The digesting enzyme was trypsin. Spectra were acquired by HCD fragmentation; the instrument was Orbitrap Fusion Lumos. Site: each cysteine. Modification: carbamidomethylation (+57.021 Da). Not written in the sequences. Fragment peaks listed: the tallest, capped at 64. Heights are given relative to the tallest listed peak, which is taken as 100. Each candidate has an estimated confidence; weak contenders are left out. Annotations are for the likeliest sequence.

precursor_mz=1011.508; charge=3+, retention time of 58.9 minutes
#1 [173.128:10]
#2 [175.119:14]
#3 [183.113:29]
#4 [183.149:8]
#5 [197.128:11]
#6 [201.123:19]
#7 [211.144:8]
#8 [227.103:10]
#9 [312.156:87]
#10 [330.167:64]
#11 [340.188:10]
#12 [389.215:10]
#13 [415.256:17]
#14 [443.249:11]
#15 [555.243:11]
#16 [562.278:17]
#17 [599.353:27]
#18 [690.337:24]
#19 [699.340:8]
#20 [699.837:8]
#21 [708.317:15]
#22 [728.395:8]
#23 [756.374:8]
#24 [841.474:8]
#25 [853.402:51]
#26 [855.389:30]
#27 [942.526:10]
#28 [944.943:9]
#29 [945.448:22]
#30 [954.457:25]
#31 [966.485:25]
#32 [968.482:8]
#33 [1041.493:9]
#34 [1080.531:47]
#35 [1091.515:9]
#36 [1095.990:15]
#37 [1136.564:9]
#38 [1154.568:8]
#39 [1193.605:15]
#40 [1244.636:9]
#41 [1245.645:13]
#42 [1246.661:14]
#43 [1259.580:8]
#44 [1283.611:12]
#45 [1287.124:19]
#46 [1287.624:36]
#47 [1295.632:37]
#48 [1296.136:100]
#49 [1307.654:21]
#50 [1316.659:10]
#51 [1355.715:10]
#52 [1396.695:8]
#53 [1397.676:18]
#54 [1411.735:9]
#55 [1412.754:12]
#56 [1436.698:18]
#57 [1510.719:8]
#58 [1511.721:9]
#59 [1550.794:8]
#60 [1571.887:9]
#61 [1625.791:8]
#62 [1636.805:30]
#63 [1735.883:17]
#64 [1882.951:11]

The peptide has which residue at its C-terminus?
R, arginine.

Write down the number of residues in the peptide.
The peptide has 25 residues.

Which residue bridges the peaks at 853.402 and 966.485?
The gap amounts to 113.083; the matching residue is leucine or isoleucine (L/I) at residue mass 113.084.

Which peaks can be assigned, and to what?
* 173.128 = a2
* 175.119 = y1
* 183.113 = b2-H2O
* 183.149 = internal-IP-CO
* 201.123 = b2
* 211.144 = internal-IP
* 312.156 = b3-H2O
* 330.167 = b3
* 340.188 = internal-EIP
* 415.256 = a4
* 443.249 = b4
* 562.278 = y4
* 690.337 = y5
* 708.317 = internal-PIEACH
* 853.402 = y6
* 966.485 = y7
* 968.482 = b17-NH3++
* 1080.531 = y8
* 1193.605 = y9
* 1287.124 = y21-NH3++
* 1287.624 = y21-NH3++ M+1
* 1295.632 = y21++
* 1296.136 = y21++ M+1
* 1307.654 = y10
* 1396.695 = b12
* 1436.698 = y11
* 1636.805 = y13
* 1735.883 = y14
* 1882.951 = y15

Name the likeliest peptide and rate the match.
LSEIPIEACHFVSLENLNLYQNCIR, probability 99%